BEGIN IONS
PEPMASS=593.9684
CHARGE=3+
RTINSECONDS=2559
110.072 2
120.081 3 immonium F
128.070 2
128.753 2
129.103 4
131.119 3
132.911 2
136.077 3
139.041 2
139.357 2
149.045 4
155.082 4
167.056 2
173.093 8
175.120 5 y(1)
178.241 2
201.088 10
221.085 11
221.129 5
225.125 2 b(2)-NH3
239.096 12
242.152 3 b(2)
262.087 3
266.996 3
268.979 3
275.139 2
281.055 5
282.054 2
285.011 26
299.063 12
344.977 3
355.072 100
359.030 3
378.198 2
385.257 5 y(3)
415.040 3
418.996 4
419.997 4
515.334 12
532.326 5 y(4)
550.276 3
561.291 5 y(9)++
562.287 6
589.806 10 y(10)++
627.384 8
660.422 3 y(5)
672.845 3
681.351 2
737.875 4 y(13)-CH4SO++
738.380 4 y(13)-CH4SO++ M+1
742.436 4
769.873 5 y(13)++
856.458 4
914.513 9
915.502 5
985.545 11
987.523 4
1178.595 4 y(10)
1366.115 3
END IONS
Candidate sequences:
* IQNM[Oxidation]VGSC[Carbamidomethyl]DVKFPIR | highly likely
Mods: oxidation on M4 and carbamidomethylation on C8
Formula: C76H126N22O23S2
Matched intensity: 15%
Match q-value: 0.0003
Organism: Homo sapiens
Stretches of unproven order: I1-Q2, N3-V5, S7-V10, P13-I14

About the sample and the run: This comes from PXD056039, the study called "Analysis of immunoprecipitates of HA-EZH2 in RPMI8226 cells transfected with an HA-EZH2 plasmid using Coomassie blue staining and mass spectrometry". Taxon: Homo sapiens. Sample details: strain: RPMI8226; material: myeloma cell line immunoprecipitate; genotype: transfected with HA-EZH2 plasmid; treatment: anti-HA immunoprecipitation (bait HA-EZH2); extract: anti-HA immunoprecipitate, SDS-PAGE gel band, trypsin digest. enzyme=trypsin. Instrument = LTQ Orbitrap; fragmentation = HCD.